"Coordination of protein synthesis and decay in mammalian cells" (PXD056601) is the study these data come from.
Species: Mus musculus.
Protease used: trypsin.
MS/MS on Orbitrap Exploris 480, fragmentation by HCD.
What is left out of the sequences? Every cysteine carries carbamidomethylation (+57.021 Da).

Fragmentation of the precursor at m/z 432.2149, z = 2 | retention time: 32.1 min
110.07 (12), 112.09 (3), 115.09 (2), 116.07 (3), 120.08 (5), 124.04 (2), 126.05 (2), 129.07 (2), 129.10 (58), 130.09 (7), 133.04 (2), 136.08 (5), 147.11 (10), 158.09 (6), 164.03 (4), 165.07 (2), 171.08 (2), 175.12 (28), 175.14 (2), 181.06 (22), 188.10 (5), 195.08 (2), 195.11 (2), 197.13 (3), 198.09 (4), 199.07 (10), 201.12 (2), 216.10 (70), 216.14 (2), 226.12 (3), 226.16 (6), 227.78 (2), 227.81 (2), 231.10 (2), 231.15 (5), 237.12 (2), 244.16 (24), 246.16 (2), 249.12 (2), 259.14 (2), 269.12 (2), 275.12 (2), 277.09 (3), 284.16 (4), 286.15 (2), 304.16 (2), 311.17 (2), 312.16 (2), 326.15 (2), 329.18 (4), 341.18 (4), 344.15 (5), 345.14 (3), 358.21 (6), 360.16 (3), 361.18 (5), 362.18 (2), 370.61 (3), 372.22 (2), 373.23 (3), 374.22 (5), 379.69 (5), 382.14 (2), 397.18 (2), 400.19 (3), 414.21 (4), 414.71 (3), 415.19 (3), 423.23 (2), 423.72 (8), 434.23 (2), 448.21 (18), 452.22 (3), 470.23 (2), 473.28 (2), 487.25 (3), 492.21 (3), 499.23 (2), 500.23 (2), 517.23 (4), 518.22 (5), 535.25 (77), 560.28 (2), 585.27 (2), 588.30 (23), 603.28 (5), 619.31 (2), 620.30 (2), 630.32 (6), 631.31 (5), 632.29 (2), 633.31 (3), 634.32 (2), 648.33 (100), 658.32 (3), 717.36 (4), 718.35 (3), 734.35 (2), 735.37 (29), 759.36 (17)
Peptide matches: {"SQLSSGER": "secure, 99%"}
Formula: C33H58N12O15; Matched intensity: 50%; Backbone bonds with an ion: 6 of 7; Organism: Mus musculus; Order taken from the database: S1-Q2
Peak annotations:
immonium R-NH3 112.09
y1-NH3 158.09
y1 175.12
a2 188.10
b2-H2O 198.09
b2-NH3 199.07
int. LS 201.12
b2 216.10
y2-H2O 286.15
y2 304.16
b3-H2O 311.17
b3-NH3 312.16
b3 329.18
y3-NH3 344.15
y3 361.18
y7-H2O^2 379.69
y4 448.21
y5-H2O 517.23
y5-NH3 518.22
y5 535.25
y6-H2O 630.32
y6 648.33
y7-NH3 759.36
Apparently also in the isolation window: KFTENPK (2+, m/z 432.23): y1 147.11, y2 244.16, y3 358.21, y4 487.25, y5 588.30, b5 620.30, b6 717.36, y6 735.37